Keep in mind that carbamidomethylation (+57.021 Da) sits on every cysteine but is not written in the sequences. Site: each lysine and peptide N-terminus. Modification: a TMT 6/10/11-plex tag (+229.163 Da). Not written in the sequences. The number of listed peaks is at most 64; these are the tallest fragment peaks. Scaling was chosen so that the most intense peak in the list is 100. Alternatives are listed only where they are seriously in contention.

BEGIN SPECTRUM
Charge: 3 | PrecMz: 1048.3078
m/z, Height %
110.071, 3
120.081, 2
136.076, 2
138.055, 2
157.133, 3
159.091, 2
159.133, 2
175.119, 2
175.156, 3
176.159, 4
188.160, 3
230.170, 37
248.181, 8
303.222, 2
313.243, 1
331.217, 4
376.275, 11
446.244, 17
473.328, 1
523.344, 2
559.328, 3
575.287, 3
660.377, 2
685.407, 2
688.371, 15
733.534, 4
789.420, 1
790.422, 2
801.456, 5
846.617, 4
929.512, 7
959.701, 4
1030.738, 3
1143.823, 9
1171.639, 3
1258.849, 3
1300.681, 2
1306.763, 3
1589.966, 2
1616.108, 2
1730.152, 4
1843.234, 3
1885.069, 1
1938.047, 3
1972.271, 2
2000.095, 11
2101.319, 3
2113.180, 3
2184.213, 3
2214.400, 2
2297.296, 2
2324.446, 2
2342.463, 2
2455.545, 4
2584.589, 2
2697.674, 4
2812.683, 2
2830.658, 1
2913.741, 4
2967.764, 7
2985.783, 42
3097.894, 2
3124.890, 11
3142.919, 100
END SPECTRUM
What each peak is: y(1) +K = 376.28, y(2) +K = 733.53, y(3) +L = 846.62, y(4) +L = 959.70, y(5) +A = 1030.74, y(6) +L = 1143.82, y(7) +D = 1258.85, y(8) +K = 1616.11, y(9) +N = 1730.15, y(10) +L = 1843.23, y(11) +E = 1972.27, y(12) +E = 2101.32, y(13) +I = 2214.40, y(14) +Q = 2342.46, y(15) +I = 2455.55, y(16) +E = 2584.59, y(17) +L = 2697.67, y(18) +D = 2812.68, b(1) +T = 331.22, b(2) +D = 446.24, b(3) +L = 559.33, b(4) +E = 688.37, b(5) +I = 801.46, b(6) +Q = 929.51, b(8) +IE = 1171.64, b(9) +E = 1300.68, b(12) +LNK = 1885.07, b(13) +D = 2000.10, b(14) +L = 2113.18, b(15) +A = 2184.21, b(16) +L = 2297.30, y(14)-H2O = 2324.45, a(1) = 303.22, a(4) = 660.38, parent = 3142.92, intact tag = 230.17
Proposed peptide: TDLEIQIEELNKDLALLKK
Confidence: high, 99%
Formula: C131[13C]16H252N28[15N]4O41; Monoisotopic mass: 3141.9036 Da; Precursor error: -0.6 ppm; Intensity explained: 70%; Backbone bonds with an ion: 18 of 18; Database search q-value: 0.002; Order not shown by the fragments: none

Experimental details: In terms of species, the sample is from Homo sapiens. Conditions of this sample: material: esophageal biopsy; multiplexed: Barrett's esophagus, paired adjacent normal and non-Barrett's control biopsies. The protease here was trypsin. The experiment used Q Exactive HF-X as its mass spectrometer. Peaks come from MaxQuant's processed lists, in which most multiply charged fragments are given as 1+.